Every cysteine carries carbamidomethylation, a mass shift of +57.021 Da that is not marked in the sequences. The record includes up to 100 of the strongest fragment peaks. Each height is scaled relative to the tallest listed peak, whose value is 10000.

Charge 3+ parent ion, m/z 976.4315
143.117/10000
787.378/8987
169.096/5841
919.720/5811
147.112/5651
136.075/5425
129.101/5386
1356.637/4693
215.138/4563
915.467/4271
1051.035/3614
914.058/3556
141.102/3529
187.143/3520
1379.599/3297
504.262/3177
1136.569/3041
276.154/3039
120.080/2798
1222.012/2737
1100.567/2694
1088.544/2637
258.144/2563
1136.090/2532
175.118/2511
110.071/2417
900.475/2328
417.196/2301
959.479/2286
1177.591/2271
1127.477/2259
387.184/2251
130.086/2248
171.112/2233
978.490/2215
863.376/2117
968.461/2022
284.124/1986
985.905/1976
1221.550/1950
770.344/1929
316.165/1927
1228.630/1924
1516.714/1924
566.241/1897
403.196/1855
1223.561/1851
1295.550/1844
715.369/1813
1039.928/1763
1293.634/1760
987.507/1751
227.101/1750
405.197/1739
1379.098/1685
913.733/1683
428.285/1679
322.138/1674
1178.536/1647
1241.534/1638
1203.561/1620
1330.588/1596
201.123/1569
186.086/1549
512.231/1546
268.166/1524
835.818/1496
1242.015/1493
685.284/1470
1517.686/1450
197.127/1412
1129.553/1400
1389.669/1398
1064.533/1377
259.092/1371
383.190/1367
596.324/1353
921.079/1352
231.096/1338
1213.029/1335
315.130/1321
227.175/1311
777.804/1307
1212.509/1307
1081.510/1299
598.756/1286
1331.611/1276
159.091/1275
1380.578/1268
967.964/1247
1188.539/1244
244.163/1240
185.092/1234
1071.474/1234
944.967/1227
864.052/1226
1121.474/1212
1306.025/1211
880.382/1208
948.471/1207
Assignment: GIPAFSIYGHDVQDADDTSIPADVEEK, carrying a calcium ion in place of two protons (+37.947 Da) at an undetermined site - highly likely, 90%
Identified fragments: 110.071 [imm. H]; 120.080 [imm. F]; 129.101 [y1-H2O+]; 130.086 [y1-NH3+]; 136.075 [imm. Y]; 143.117 [a2+]; 147.112 [y1+]; 171.112 [b2+]; 258.144 [y2-H2O+]; 268.166 [b3+]; 276.154 [y2+]; 284.124 [internal PAD]; 315.130 [internal QDA]; 316.165 [internal PAF]; 383.190 [internal PADV]; 387.184 [y3-H2O+]; 403.196 [internal PAFS]; 405.197 [y3+]; 417.196 [internal DTSI]; 504.262 [y4+]; 512.231 [internal PADVE]; 598.756 [b11++]; 770.344 [y7-NH3+]; 787.378 [y7+]; 900.475 [y8+]; 987.507 [y9+]; 1039.928 [y19++]; 1088.544 [y10+]; 1121.474 [y20++]; 1203.561 [y11+]; 1212.509 [b23++]; 1295.550 [b12+]; 1330.588 [y24++]; 1379.098 [y25++]; 1379.599 [y25++ isotope]

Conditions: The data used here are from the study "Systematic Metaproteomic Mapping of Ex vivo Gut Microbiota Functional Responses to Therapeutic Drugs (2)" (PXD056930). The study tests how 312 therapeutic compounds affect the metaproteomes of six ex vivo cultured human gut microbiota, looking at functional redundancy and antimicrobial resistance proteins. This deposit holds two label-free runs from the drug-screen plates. Protein digestion was performed with trypsin. Setup: Orbitrap Exploris 480, HCD.